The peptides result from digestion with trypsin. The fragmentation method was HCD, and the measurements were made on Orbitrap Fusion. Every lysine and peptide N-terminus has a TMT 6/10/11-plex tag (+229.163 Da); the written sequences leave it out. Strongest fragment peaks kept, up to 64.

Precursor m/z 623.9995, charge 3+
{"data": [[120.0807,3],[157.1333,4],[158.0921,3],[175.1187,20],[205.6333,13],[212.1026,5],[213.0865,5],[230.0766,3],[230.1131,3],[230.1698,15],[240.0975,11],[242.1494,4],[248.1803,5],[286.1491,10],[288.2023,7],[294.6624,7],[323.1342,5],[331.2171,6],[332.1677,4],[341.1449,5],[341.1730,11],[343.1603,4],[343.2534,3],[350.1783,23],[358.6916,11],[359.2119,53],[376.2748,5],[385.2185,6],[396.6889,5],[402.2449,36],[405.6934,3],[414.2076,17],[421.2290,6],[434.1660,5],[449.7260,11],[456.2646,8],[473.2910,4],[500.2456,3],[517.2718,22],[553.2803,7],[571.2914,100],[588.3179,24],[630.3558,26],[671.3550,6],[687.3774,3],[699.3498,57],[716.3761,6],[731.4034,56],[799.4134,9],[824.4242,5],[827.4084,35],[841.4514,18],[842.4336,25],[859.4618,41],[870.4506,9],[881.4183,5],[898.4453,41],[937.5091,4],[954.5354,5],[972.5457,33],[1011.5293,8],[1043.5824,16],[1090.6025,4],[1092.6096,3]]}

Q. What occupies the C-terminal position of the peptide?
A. The residue is arginine (R).

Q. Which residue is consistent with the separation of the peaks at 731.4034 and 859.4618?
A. Between the peaks lies a gap of 128.0584, matching glutamine (Q), for which the residue mass is 128.0586.

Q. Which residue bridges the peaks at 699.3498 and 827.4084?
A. Subtraction gives 128.0586, which matches the residue mass of glutamine (Q) (128.0586).

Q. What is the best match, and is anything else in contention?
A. {"EPDQQALQTLDNIR": "99%"}

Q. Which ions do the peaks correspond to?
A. b3 at 571.29 | b4 at 699.35 | y6 at 731.40 | b1 at 359.21 | y7 at 859.46 | b6 at 898.45 | y3 at 402.24 | b5 at 827.41 | y8 at 972.55 | y5 at 630.36 | y7-17 at 842.43 | y4 at 517.27 | y1 at 175.12 | y7-18 at 841.45 | y9 at 1043.58 | whole tag at 230.17 | a6 at 870.45 | a5 at 799.41 | b2 at 456.26 | b7 at 1011.53 | y2 at 288.20 | b3-18 at 553.28 | a1 at 331.22 | a4 at 671.36 | y7-18^2 at 421.23 | y3-17 at 385.22 | internal PD at 213.09 | internal QT-18 at 212.10 | b6-17 at 881.42 | y8-18 at 954.54 | internal PDQ at 341.14 | internal LQ at 242.15 | internal LDN at 343.16 | y1-17 at 158.09 | y4-17 at 500.25 | internal DN at 230.08 | internal QT at 230.11

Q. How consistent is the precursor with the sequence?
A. The calculated value is m/z 624.0004, and the resulting error is -1.5 ppm.